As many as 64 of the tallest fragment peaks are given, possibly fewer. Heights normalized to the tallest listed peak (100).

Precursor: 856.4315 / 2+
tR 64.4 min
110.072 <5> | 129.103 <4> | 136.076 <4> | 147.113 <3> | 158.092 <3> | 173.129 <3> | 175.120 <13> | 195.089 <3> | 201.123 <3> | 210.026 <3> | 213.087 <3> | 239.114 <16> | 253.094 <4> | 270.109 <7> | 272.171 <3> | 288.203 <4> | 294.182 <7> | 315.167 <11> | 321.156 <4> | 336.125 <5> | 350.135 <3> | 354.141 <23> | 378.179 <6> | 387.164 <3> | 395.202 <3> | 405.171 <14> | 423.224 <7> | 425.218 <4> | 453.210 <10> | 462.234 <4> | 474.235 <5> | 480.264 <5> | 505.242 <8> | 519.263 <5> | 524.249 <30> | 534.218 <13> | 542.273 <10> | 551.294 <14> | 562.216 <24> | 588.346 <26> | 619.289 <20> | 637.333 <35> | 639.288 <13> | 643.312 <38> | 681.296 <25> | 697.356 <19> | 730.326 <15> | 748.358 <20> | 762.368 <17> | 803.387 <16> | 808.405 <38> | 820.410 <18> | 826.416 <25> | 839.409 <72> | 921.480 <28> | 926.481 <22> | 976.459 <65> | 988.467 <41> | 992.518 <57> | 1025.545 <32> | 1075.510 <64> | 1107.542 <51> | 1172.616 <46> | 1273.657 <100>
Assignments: 110.072 (Imm-H), 129.103 (y1-H2O), 147.113 (y1), 239.114 (b2), 354.141 (b3), 425.218 (a4), 453.210 (b4), 505.242 (y4), 524.249 (b5), 619.289 (y5), 637.333 (b6), 697.356 (b12++), 730.326 (y6-NH3), 976.459 (y8), 1075.510 (y9)
ID: THDVALVTQQNWDGK [firm]
Modifications: none; Formula: C74H114N22O25; Precursor error: +9.3 ppm; Matched intensity: 27%; Protein's organism: Toxoplasma gondii; Observed mass: 1710.848 Da

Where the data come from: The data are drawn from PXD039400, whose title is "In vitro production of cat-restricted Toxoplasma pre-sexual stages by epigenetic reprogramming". Species in the dataset: Homo sapiens and Toxoplasma gondii RH. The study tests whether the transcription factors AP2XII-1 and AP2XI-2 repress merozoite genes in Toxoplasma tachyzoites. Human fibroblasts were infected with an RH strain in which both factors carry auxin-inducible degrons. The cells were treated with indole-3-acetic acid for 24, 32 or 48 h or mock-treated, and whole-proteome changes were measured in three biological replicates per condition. Sample details: strain: RH AP2XII-1 mAID / AP2XI-2 mAID; material: infected human foreskin fibroblast cells; genotype: AP2XII-1 and AP2XI-2 conditional double knockdown (auxin-inducible degron); treatment: indole-3-acetic acid (AP2 depletion); time: 48 h; medium: DMEM with 10% fetal bovine serum. The protease used was trypsin. The instrument in this experiment was Q Exactive HF.